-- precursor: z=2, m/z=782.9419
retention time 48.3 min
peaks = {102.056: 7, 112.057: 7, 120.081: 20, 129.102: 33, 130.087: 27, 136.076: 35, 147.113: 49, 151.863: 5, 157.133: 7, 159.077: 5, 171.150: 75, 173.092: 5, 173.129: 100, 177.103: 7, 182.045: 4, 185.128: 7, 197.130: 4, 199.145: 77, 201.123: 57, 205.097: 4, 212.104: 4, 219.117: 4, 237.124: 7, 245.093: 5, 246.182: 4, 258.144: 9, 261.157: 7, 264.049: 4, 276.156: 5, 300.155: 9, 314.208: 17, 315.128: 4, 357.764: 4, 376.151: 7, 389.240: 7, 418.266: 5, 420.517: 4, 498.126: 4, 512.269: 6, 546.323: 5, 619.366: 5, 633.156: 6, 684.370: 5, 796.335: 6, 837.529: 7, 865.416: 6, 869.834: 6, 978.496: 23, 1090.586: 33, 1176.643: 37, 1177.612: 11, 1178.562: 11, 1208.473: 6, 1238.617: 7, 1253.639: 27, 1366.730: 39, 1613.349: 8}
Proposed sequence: VVLYGIRPYDLEK - 99%
Chemical formula: C74H117N17O20
Precursor error: +2.0 ppm
Intensity explained: 52%
Bonds covered: 6 of 12
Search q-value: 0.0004
Protein match: Probable endolytic peptidoglycan transglycosylase RlpA (rlpA, S5ZQS7)
Protein positions: 297-309
Neutral mass: 1563.869 Da
Marked peaks: 102.056 (imm E), 129.102 (y1-H2O+), 130.087 (y1-NH3+), 136.076 (imm Y), 147.113 (y1+), 171.150 (a2+), 199.145 (b2+), 258.144 (y2-H2O+), 276.156 (y2+), 376.151 (internal PYD), 389.240 (y3+), 1090.586 (y9+), 1176.643 (b10+), 1253.639 (y10+), 1366.730 (y11+)

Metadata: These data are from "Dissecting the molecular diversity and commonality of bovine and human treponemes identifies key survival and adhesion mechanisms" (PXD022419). Sample details: organism: Treponema pedis; material: cell pellet. Protein cleavage by trypsin. Which instrument? Q Exactive.